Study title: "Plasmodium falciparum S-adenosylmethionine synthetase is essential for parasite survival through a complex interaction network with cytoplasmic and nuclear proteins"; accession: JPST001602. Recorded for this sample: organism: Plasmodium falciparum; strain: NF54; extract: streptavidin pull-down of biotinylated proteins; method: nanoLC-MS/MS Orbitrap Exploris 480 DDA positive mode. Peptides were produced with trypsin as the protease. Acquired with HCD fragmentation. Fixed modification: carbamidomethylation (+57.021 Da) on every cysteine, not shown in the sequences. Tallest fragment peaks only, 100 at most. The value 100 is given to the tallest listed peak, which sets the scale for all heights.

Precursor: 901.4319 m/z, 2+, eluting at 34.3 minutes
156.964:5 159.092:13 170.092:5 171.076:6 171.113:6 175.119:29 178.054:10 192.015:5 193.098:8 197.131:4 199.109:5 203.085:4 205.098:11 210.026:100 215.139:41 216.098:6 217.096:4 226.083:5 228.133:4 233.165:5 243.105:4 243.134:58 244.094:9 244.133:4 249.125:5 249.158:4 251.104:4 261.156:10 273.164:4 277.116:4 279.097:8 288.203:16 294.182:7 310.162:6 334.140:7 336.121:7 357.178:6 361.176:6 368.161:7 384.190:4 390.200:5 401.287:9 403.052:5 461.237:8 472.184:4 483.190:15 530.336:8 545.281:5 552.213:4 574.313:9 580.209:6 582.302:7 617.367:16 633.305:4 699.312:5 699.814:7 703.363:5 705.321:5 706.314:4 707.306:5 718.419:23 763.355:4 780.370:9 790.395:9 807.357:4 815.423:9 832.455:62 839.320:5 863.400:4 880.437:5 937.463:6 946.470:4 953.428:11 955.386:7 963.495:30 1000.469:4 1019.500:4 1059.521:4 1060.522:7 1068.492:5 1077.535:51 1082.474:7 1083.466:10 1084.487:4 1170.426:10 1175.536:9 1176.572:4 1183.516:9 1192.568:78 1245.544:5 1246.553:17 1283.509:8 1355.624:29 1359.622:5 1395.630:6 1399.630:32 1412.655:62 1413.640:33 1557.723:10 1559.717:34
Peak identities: y1 175.119; int. FG 205.098; a2 215.139; int. NT 216.098; b2 243.134; int. EF-CO 249.125; int. YD-CO 251.104; int. EF 277.116; int. YD 279.097; y2 288.203; int. EFG 334.140; int. GYD 336.121; int. FGY 368.161; b3 390.200; y3 401.287; int. FGYD 483.190; y4 530.336; y5 617.367; b6-H2O 707.306; y6 718.419; y13++ 780.370; y7-NH3 815.423; y7 832.455; y8-NH3 946.470; y8 963.495; y9-H2O 1059.521; y9-NH3 1060.522; y9 1077.535; y10-NH3 1175.536; y10 1192.568; y11 1355.624; y12-NH3 1395.630; y12 1412.655; y13 1559.717
Peptide call: LEFGYDNMNTSEILR
Chance of being right: 0.99
PTMs: none | Mass error: +7.8 ppm | Share of listed intensity explained: 55% | Measured neutral mass: 1800.849 Da